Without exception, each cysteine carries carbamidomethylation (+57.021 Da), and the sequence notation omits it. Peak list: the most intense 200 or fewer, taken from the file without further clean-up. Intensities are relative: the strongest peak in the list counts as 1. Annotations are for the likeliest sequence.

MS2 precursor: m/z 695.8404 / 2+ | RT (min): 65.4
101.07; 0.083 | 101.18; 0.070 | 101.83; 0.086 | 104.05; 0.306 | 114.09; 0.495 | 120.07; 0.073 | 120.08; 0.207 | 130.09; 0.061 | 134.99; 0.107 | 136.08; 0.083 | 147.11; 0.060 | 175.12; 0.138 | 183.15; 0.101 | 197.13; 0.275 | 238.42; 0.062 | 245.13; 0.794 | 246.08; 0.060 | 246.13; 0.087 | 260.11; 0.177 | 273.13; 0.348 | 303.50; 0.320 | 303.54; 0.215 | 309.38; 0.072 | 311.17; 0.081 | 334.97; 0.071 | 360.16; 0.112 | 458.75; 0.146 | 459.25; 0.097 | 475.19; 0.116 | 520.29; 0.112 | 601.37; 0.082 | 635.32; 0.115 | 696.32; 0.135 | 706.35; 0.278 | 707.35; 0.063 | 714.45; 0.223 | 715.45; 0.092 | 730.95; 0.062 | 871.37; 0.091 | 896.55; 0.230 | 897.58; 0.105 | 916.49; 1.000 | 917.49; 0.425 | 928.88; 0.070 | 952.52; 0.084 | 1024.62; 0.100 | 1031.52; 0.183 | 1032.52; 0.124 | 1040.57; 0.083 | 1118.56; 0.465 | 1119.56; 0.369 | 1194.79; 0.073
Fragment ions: y1 (175.12), y4 (520.29), y5 (635.32), y6 (706.35), y8 (916.49), y8++ (458.75), y9 (1031.52), y10 (1118.56), b2 (273.13), b3 (360.16), b4 (475.19), a1 (114.09), a2 (245.13), imm(M) (104.05), a2 M+1 (246.13), y8++ M+1 (459.25), y8 M+1 (917.49), y9 M+1 (1032.52), y10 M+1 (1119.56)
Hits:
* [Acetyl]-VMSDPIADMLTR (confidence 99%)
PTMs: acetylation on the N-terminus
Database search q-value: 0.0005
Order not fixed by the main ion series: V1-M2, P5-I6, M9-T11

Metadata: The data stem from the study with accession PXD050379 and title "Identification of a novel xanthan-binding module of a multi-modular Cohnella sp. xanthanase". The specimen is from Cohnella sp. Recorded for this sample: strain: 56 VKM B-36720; genome: JAZDQE000000000; material: culture supernatant (secretome); extract: in-gel tryptic digest. Digestion of the proteins employed trypsin. Data were collected with HCD fragmentation on Q Exactive HF.